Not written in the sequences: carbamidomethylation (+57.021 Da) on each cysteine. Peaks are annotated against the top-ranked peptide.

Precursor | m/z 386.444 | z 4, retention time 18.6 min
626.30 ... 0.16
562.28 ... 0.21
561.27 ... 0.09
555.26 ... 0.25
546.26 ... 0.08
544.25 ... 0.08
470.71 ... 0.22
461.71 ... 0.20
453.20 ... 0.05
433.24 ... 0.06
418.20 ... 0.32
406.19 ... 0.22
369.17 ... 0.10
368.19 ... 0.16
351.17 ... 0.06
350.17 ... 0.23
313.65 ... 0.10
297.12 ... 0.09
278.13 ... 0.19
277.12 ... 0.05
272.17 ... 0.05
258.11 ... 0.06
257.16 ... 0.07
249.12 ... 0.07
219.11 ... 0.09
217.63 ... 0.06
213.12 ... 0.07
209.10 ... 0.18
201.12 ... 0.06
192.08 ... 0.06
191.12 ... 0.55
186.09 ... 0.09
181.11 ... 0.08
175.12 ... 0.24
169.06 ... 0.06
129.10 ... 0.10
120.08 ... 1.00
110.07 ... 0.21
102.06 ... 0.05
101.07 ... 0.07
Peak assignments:
y1 +R 175.12
y3 +QD 418.20
y4 +H 555.26
y4++ 278.13
b2 +AH 209.10
a2 181.11
imm Q 101.07
imm H 110.07
Suggested sequence: AHQHVASLSGHQDR [0.90]
Modifications: none; Share of listed intensity explained: 25%; Bonds covered: 4 of 13; Protein: Cannabinoid receptor 2 (CNR2, P34972); Position in protein: 216-229; Residues whose order the peaks leave open: A1-H2, Q3-G10, Q12-D13

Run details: The specimen is from Homo sapiens. Digest: trypsin. Acquisition details: instrument Q Exactive HF, fragmentation HCD.